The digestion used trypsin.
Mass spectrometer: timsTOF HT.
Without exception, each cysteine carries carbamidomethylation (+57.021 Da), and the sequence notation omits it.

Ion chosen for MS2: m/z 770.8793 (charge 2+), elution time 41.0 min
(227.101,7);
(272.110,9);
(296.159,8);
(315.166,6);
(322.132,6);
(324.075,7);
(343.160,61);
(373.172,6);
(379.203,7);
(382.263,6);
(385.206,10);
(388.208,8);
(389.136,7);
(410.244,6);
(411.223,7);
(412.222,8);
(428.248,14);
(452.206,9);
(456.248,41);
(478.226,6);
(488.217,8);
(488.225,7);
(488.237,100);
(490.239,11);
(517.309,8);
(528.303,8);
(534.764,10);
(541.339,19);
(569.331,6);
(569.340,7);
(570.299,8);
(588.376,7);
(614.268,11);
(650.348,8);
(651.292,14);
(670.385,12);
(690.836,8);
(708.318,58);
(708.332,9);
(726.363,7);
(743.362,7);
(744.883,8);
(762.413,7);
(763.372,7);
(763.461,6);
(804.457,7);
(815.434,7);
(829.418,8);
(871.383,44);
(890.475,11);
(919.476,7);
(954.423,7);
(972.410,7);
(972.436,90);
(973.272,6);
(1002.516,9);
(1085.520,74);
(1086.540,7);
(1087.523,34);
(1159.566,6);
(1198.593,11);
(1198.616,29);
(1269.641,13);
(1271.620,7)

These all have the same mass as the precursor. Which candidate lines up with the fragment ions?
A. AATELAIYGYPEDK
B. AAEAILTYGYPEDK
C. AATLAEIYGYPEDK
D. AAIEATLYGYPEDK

B, i.e. AAEAILTYGYPEDK. b and y ions with a match: 7 for A, 13 for B, 7 for C and 9 for D.

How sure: secure, 99%
Fragment annotation:
y(4)	488.237
y(8)	972.436
y(9)	1085.520
b(4)	343.160
y(6)	708.318
y(7)	871.383
b(5)	456.248
a(6)	541.339
y(5)	651.292
y(11)	1269.641
b(7)	670.385
b(9)	890.475
y(10)	1198.593
int. AEAI	385.206
y(12)-18^2	690.836
y(8)-18	954.423
b(8)-18	815.434
y(13)-18^2	726.363
b(6)	569.331
a(4)	315.166
y(3)-18	373.172